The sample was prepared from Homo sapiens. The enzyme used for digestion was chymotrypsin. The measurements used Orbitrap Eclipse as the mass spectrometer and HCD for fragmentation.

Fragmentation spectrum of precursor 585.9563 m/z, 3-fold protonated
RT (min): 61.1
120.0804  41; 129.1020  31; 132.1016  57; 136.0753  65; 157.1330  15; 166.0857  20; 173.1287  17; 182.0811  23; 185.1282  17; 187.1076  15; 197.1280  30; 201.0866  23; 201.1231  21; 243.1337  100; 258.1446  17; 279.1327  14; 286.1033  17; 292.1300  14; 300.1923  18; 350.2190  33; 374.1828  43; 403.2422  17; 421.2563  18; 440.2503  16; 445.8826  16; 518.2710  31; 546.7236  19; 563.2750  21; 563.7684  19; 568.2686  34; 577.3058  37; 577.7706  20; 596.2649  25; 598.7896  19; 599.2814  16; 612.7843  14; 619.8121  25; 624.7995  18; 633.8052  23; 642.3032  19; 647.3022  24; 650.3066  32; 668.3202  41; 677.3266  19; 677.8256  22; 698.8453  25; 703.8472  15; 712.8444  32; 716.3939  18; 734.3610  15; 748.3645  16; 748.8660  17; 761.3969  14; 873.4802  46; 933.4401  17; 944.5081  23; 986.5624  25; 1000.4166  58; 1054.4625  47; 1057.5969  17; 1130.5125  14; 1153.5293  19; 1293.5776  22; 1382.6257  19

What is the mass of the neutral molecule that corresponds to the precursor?
Evaluating 3 × (m/z − 1.00728) gives 1754.847 Da.

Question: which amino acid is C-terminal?
Residue: leucine or isoleucine (L/I).

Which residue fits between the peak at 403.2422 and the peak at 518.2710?
The residue matching the gap of 115.0288 is aspartate (D), residue mass 115.0269.

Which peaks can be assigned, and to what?
b2-NH3++ = 120.0804, y1 = 132.1016, Imm-Y = 136.0753, y2-H2O = 243.1337, b3 = 403.2422, b4 = 518.2710, b10-H2O++ = 568.2686, b11-H2O++ = 624.7995, b11++ = 633.8052, b12-H2O++ = 668.3202, b12++ = 677.3266, b12++ isotope = 677.8256, b13-H2O++ = 703.8472, b13++ = 712.8444, b14++ = 748.3645, b14++ isotope = 748.8660, b6 = 761.3969, b8 = 933.4401, b10 = 1153.5293

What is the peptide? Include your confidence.
RVFDKDGN[Deamidated]GYISAAEL 98%

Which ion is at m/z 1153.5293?
The signal at m/z 1153.5293 corresponds to b10, namely the first 10 residues (RVFDKDGNGY), charge 1+.

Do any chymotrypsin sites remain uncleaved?
n = 2; after F3 and Y10.

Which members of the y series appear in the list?
y1.